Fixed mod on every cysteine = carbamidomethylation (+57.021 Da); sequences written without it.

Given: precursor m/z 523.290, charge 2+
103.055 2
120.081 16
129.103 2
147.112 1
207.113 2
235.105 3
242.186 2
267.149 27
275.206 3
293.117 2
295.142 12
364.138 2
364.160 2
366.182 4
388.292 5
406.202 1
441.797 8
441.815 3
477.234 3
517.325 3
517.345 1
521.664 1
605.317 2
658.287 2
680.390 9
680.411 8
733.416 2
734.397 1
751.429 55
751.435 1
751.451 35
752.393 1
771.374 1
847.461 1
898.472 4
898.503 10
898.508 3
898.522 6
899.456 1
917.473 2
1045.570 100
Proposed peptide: FFAYELKK - 99%
Modifications: none
Intensity explained: 58%
Cleavages seen: 7 of 7
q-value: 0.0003
Taxon: Fasciola hepatica
Observed mass: 1044.565 Da
Explained peaks:
imm(F): 120.081
y1-H2O: 129.103
y1: 147.112
a2: 267.149
y2: 275.206
b2: 295.142
b3: 366.182
y3: 388.292
internal-AYEL: 477.234
y4: 517.325
b5: 658.287
y5: 680.390
y6-H2O: 733.416
y6-NH3: 734.397
y6: 751.435
b6: 771.374
y7: 898.503
b7: 899.456
precursor: 1045.570

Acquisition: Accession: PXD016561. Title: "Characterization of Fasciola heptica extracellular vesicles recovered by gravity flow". Biological source: Fasciola hepatica. Recorded for this sample: material: extracellular vesicles from excretory-secretory products; time: adult stage, 5 h culture; extract: gravity flow dialysis isolation. Enzyme: trypsin.